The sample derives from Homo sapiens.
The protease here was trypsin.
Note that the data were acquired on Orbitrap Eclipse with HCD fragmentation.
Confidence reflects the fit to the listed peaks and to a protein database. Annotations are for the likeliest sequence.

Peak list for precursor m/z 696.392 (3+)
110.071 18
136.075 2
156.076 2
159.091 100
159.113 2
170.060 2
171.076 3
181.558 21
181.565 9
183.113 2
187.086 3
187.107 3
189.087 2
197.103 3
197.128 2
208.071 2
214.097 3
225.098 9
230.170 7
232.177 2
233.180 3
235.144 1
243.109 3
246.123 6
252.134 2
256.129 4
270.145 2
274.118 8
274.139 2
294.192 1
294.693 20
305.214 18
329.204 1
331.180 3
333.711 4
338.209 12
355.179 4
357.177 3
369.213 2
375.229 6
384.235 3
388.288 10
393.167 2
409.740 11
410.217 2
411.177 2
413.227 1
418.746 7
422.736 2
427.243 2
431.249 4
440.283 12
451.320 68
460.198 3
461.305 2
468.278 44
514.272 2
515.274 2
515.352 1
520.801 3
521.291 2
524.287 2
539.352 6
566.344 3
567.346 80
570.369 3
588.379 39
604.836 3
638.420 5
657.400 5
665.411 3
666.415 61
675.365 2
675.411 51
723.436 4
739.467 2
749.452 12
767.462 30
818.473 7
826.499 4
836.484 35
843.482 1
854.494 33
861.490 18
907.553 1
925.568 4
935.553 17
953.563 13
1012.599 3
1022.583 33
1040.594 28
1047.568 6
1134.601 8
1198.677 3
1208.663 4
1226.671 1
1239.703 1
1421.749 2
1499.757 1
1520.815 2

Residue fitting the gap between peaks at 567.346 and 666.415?
Observed 99.069, residue mass 99.068, matched to valine (V).

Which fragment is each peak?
{"451.32": "y1 +K(tmtpro)", "588.38": "y2 +H", "294.69": "y2(2+)", "675.41": "y3 +S", "338.21": "y3(2+)", "861.49": "y4 +W", "431.25": "y4(2+)", "1047.57": "y5 +W", "524.29": "y5(2+)", "1134.60": "y6 +S", "1421.75": "y9 +TSV", "1520.82": "y10 +V", "468.28": "b1 +(tmtpro)-Y", "567.35": "b2 +V", "666.42": "b3 +V", "767.46": "b4 +T", "854.49": "b5 +S", "953.56": "b6 +V", "1040.59": "b7 +S", "1226.67": "b8 +W", "570.37": "y2-H2O", "657.40": "y3-H2O", "329.20": "y3-H2O(2+)", "843.48": "y4-H2O", "422.74": "y4-NH3(2+)", "749.45": "b4-H2O", "836.48": "b5-H2O", "935.55": "b6-H2O", "1022.58": "b7-H2O", "1208.66": "b8-H2O", "440.28": "a1", "539.35": "a2", "638.42": "a3", "739.47": "a4", "826.50": "a5", "925.57": "a6", "1012.60": "a7", "1198.68": "a8", "159.11": "int. SV-CO", "171.08": "int. TS-H2O", "187.11": "int. SV", "189.09": "int. TS", "197.10": "int. SH-CO", "225.10": "int. SH", "246.12": "int. SW-CO", "256.13": "int. SVS-H2O", "274.12": "int. SW", "274.14": "int. SVS", "393.17": "int. WSH-H2O", "411.18": "int. WSH", "460.20": "int. SWW", "110.07": "Imm-H", "136.08": "Imm-Y", "159.09": "Imm-W", "305.21": "whole tag"}

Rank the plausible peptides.
#1 (tmtpro)-YVVTSVSWWSHK(tmtpro) [high]

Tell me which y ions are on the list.
y1, y2, y3, y4, y5, y6, y9 and y10.